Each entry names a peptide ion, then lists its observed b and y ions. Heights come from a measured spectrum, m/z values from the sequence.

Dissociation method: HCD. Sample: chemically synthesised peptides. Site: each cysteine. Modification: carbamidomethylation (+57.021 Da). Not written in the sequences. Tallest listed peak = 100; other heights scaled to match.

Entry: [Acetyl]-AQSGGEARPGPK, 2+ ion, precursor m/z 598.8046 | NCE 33
147.1128 3.0 [y1]
242.1135 89.0 [b2]
244.1656 13.0 [y2]
301.1870 6.0 [y3]
313.1927 2.0 [y6^2+]
329.1456 14.0 [b3]
377.7140 1.0 [y7^2+]
386.1670 4.0 [b4]
398.2398 37.0 [y4]
406.2247 7.0 [y8^2+]
434.7354 18.0 [y9^2+]
443.1885 6.0 [b5]
478.2514 37.0 [y10^2+]
542.2807 22.0 [y11^2+]
554.3409 14.0 [y5]
572.2311 1.0 [b6]
625.3780 42.0 [y6]
754.4206 10.0 [y7]
799.3693 20.0 [b8]
811.4421 36.0 [y8]
868.4636 82.0 [y9]
953.4435 4.0 [b10]
955.4955 100.0 [y10]
1083.5542 2.0 [y11]

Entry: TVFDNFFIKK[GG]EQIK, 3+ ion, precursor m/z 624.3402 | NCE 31
147.1128 3.0 [y1]
201.1234 21.0 [b2]
260.1969 4.0 [y2]
388.2554 2.0 [y3]
500.8111 1.0 [y7^2+]
517.2980 4.0 [y4]
574.3453 3.0 [y8^2+]
647.8795 6.0 [y9^2+]
704.9010 15.0 [y10^2+]
759.4359 7.0 [y5]
762.4145 16.0 [y11^2+]
806.4119 3.0 [b12^2+]
835.9487 100.0 [y12^2+]
885.4828 4.0 [y13^2+]
887.5309 9.0 [y6]
1000.6149 7.0 [y7]
1147.6833 6.0 [y8]

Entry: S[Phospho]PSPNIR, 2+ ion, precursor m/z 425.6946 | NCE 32
175.1190 50.0 [y1]
250.1530 25.0 [y4^2+]
265.0584 10.0 [b2]
288.2030 11.0 [y2]
342.1954 7.0 [y6^2+]
402.2459 18.0 [y3]
499.2987 100.0 [y4]
586.3307 23.0 [y5]
683.3835 5.0 [y6]

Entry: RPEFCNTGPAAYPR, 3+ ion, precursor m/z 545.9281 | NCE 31
175.1190 3.0 [y1]
254.1611 10.0 [b2]
272.1717 11.0 [y2]
337.6847 63.0 [y6^2+]
345.6550 3.0 [b5^2+]
366.1954 6.0 [y7^2+]
383.2037 10.0 [b3]
402.6765 4.0 [b6^2+]
435.2350 19.0 [y3]
453.2003 18.0 [b7^2+]
481.7111 6.0 [b8^2+]
506.2722 44.0 [y4]
530.2722 18.0 [b4]
565.7560 1.0 [b10^2+]
577.3093 41.0 [y5]
674.3621 100.0 [y6]
690.3028 22.0 [b5]
731.3835 47.0 [y7]
804.3458 26.0 [b6]
832.4312 8.0 [y8]
905.3934 9.0 [b7]
962.4149 36.0 [b8]

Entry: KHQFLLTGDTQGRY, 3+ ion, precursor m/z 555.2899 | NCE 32
182.0812 42.0 [y1]
262.1348 2.0 [y4^2+]
266.1612 17.0 [b2]
271.1477 3.0 [b4^2+]
312.6586 10.0 [y5^2+]
327.6897 23.0 [b5^2+]
338.1823 4.0 [y2]
384.2318 12.0 [b6^2+]
394.2197 11.0 [b3]
395.2037 55.0 [y3]
434.7556 8.0 [b7^2+]
449.2067 9.0 [y8^2+]
463.2664 4.0 [b8^2+]
505.7487 1.0 [y9^2+]
520.7798 6.0 [b9^2+]
523.2623 53.0 [y4]
541.2881 14.0 [b4]
562.2908 4.0 [y10^2+]
624.3100 73.0 [y5]
654.3722 47.0 [b5]
739.3369 36.0 [y6]
767.4563 25.0 [b6]
796.3584 100.0 [y7]
868.5040 4.0 [b7]
897.4061 78.0 [y8]
925.5254 2.0 [b8]
1010.4902 13.0 [y9]
1040.5524 4.0 [b9]
1123.5742 2.0 [y10]

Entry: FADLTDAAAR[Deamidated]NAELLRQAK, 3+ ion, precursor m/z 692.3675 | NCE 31
147.1128 6.0 [y1]
218.1499 4.0 [y2]
219.1128 56.0 [b2]
334.1397 100.0 [b3]
346.2085 2.0 [y3]
447.2238 5.0 [b4]
502.3096 12.0 [y4]
521.8038 2.0 [y9^2+]
548.2715 4.0 [b5]
600.3464 7.0 [y10^2+]
615.3937 7.0 [y5]
635.8649 12.0 [y11^2+]
671.3835 23.0 [y12^2+]
706.9020 31.0 [y13^2+]
728.4777 9.0 [y6]
764.4155 40.0 [y14^2+]
814.9394 66.0 [y15^2+]
857.5203 10.0 [y7]
871.4814 21.0 [y16^2+]
928.5574 12.0 [y8]
928.9949 46.0 [y17^2+]
964.5134 16.0 [y18^2+]
964.9949 18.0 [b18^2+]
1042.6003 31.0 [y9]
1199.6855 7.0 [y10]
1270.7227 6.0 [y11]
1341.7598 2.0 [y12]

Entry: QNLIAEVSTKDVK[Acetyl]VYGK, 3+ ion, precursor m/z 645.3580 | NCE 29
147.1128 6.0 [y1]
204.1343 11.0 [y2]
243.1088 8.0 [b2]
356.1928 8.0 [b3]
367.1976 16.0 [y3]
466.2660 5.0 [y4]
469.2769 1.0 [b4]
489.7846 3.0 [y8^2+]
540.3140 4.0 [b5]
583.8244 15.0 [y10^2+]
633.3586 26.0 [y11^2+]
636.3715 7.0 [y5]
697.8799 20.0 [y12^2+]
733.3985 100.0 [y13^2+]
735.4399 4.0 [y6]
789.9405 41.0 [y14^2+]
846.4825 20.0 [y15^2+]
850.4669 12.0 [y7]
903.5040 8.0 [y16^2+]
978.5618 6.0 [y8]
1079.6095 5.0 [y9]
1166.6416 9.0 [y10]
1265.7100 3.0 [y11]